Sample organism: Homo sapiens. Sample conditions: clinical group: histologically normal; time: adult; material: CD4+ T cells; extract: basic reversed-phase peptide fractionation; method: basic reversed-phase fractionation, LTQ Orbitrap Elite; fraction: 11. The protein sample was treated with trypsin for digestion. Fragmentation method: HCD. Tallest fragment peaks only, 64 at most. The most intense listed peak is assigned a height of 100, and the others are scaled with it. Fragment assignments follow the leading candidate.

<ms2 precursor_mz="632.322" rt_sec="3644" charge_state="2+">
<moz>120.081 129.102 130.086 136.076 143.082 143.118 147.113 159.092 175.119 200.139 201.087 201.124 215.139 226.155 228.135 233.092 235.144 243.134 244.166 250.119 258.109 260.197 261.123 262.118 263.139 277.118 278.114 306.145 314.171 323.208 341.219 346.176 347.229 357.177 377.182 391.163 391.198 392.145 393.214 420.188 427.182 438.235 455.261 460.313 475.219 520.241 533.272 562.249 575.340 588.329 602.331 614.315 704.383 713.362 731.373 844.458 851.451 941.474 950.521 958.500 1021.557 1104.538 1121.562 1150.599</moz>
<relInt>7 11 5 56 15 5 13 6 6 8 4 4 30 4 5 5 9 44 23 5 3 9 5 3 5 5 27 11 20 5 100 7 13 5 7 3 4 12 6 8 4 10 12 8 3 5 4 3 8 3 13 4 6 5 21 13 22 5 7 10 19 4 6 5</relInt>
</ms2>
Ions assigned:
147.113 y_1 +K
244.166 y_2 +P
341.219 y_3 +P
455.261 y_4 +N
602.331 y_5 +F
731.373 y_6 +E
844.458 y_7 +I
958.500 y_8 +N
1121.562 y_9 +Y
143.082 b_1 +[+43.0058]-V
306.145 b_2 +Y
420.188 b_3 +N
533.272 b_4 +I
129.102 y_1-H2O
130.086 y_1-NH3
226.155 y_2-H2O
323.208 y_3-H2O
438.235 y_4-NH3
713.362 y_6-H2O
941.474 y_8-NH3
1104.538 y_9-NH3
200.139 internal-NI-CO
215.139 internal-IE-CO
228.135 internal-NI
243.134 internal-IE
250.119 internal-YN-CO
262.118 internal-FN
277.118 internal-EF
278.114 internal-YN
357.177 internal-NIE
391.163 internal-EFN
391.198 internal-YNI
520.241 internal-YNIE
120.081 imm. F
136.076 imm. Y
Shortlist: {"[+43.0058]-VYNIEFNPPK": 0.99}
Mods: carbamylation on the N-terminus
Chemical formula: C59H86N14O17
Theoretical neutral mass: 1262.6295 Da
Matched intensity: 70%
Organism: Homo sapiens